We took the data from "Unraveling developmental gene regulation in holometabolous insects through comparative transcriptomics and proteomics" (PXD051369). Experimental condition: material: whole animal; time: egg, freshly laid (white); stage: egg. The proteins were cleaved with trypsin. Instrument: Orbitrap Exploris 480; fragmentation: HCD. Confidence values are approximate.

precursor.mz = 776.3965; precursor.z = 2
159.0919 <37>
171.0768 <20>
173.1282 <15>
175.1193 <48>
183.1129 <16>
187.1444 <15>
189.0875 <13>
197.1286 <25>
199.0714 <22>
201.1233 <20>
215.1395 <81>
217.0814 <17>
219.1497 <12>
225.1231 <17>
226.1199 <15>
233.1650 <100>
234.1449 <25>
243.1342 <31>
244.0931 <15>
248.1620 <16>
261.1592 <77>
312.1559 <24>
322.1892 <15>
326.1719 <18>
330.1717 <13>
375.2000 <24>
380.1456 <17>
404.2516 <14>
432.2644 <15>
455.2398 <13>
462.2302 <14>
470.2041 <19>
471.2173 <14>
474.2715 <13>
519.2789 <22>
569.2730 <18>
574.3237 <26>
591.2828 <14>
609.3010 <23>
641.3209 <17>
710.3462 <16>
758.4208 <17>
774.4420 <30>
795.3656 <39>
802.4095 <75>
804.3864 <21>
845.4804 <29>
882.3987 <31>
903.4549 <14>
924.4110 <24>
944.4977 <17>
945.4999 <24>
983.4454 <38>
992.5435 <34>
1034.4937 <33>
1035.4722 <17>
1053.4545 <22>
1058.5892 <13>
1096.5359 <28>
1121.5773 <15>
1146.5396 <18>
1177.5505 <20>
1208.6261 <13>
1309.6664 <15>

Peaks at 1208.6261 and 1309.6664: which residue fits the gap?
Spacing 101.0403 -> threonine (T), residue mass 101.0477.

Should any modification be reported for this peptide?
Negative.

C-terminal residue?
Lysine [K].

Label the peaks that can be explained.
215.1395	a2
225.1231	b2-H2O
243.1342	b2
326.1719	b3-H2O
574.3237	y6
774.4420	y8
845.4804	y9
992.5435	y10
1121.5773	y11
1208.6261	y12
1309.6664	y13

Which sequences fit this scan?
ELTSEFASIGDAAIK
Confidence: 0.99
Further peaks fit a co-eluting peptide: AFVHWYVGEGMEEGEFSEAR [z=3] - y1 175.1193, y3 375.2000, b4 455.2398, y4 462.2302, y5 609.3010, b5 641.3209, y7 795.3656, b6 804.3864, b7 903.4549, y8 924.4110, y9 1053.4545, b10 1146.5396